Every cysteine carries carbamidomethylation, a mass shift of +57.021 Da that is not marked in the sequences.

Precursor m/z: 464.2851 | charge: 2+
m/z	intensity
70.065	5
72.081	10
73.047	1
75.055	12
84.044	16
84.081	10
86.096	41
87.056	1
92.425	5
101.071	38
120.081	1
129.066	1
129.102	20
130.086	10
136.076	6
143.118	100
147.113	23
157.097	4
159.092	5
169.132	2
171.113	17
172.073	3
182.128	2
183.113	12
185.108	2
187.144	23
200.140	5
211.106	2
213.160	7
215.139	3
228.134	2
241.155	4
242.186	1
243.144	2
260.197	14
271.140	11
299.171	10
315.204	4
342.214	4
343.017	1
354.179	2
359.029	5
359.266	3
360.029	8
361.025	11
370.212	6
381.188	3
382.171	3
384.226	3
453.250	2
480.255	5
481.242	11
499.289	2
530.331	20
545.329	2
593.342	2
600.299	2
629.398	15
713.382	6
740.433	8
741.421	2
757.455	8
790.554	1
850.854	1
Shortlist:
- GIQVGNVIK, firm, 99%
Chemical formula: C41H74N12O12
Precursor error: +0.8 ppm
Bonds covered: 6 of 8
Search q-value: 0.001
Neutral mass: 926.556 Da
Order taken from the database: G1-I2, G5-N6
Interpreted peaks: 143.118 is a2; 86.096 is imm L/I; 101.071 is imm Q; 147.113 is y1; 530.331 is y5; 129.102 is y1-H2O; 171.113 is b2; 84.044 is imm Q-NH3; 629.398 is y6; 260.197 is y2; 271.140 is int VGN; 84.081 is imm K-NH3; 299.171 is b3; 72.081 is imm V; 130.086 is y1-NH3; 740.433 is y7-NH3; 757.455 is y7; 213.160 is int VI; 200.140 is int QV-CO; 157.097 is int VG; 315.204 is y6++; 359.266 is y3; 172.073 is int GN; 384.226 is int GNVI; 228.134 is int QV; 242.186 is y2-H2O; 87.056 is imm N

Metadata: Sample conditions: organism: Helicobacter pylori. Proteolysis was carried out with trypsin.